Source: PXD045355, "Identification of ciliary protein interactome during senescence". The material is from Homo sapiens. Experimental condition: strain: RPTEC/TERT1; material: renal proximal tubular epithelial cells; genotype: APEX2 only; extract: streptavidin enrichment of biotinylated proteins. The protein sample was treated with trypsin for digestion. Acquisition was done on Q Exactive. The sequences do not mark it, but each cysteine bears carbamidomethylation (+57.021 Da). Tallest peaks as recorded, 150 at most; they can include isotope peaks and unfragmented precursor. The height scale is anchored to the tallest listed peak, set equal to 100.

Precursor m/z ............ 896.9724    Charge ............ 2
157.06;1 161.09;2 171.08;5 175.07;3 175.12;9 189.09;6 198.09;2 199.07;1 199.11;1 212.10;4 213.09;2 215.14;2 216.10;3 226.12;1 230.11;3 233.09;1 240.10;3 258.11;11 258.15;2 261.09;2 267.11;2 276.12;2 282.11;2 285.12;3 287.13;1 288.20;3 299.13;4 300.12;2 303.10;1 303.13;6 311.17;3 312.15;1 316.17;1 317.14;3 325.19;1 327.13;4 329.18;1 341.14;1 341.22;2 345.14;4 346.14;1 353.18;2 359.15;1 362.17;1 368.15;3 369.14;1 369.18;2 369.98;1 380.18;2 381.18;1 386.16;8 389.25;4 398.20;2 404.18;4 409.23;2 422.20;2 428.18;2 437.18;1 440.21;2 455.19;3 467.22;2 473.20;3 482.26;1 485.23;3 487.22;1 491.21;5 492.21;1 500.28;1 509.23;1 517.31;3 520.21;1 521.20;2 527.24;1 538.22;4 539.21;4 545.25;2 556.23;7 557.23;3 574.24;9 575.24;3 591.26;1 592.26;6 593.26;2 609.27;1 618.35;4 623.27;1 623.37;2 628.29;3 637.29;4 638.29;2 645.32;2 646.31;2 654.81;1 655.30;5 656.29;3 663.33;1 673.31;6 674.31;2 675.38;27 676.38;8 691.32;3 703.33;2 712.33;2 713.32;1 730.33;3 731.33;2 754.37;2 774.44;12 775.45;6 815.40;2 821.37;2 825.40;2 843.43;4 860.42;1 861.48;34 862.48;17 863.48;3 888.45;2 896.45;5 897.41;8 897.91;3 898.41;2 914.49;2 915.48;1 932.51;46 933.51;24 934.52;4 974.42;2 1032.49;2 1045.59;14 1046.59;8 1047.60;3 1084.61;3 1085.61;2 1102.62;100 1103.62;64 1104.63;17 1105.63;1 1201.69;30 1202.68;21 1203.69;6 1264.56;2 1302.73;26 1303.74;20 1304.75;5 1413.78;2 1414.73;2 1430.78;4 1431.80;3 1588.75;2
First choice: STSSQTVGLASVGTQTIR (confident, 99%)
PTMs: none
Source protein: Microtubule cross-linking factor 2 (MTCL2, O94964)
Location: 1367-1384
Protein's organism: Homo sapiens
Precursor neutral mass: 1791.930 Da
Explained peaks: 157.06 int(SS-18), 161.09 a2, 171.08 b2-18, 175.07 int(SS), 175.12 y1, 189.09 b2, 198.09 int(SQ-18), 212.10 int(QT-18), 215.14 int(TI), 216.10 int(SQ), 230.11 int(QT), 258.11 b3-18, 258.15 int(TVG), 276.12 b3, 285.12 int(SSQ-18), 287.13 int(GTQ), 288.20 y2, 299.13 int(SQT-18), 303.13 int(SSQ), 311.17 int(QTV-18), 317.14 int(SQT), 329.18 int(QTV), 341.22 int(VGLA), 345.14 b4-18, 346.14 b4-18 iso1, 389.25 y3, 404.18 int(TSSQ), 473.20 b5-18, 491.21 b5, 492.21 b5 iso1, 500.28 y4-17, 517.31 y4, 574.24 b6-18, 575.24 b6-18 iso1, 592.26 b6, 593.26 b6 iso1, 618.35 y5, 663.33 a7, 673.31 b7-18, 674.31 b7-18 iso1, 675.38 y6, 676.38 y6 iso1, 691.32 b7, 730.33 b8-18, 774.44 y7, 775.45 y7 iso1, 861.48 y8, 862.48 y8 iso1, 863.48 y8 iso2, 888.45 precursor-17^2+, 915.48 y9-17, 932.51 y9, 933.51 y9 iso1, 934.52 y9 iso2, 1045.59 y10, 1046.59 y10 iso1, 1047.60 y10 iso2, 1084.61 y11-18, 1085.61 y11-18 iso1, 1102.62 y11, 1103.62 y11 iso1, 1104.63 y11 iso2, 1105.63 y11 iso3, 1201.69 y12, 1202.68 y12 iso1, 1203.69 y12 iso2, 1302.73 y13, 1303.74 y13 iso1, 1304.75 y13 iso2, 1430.78 y14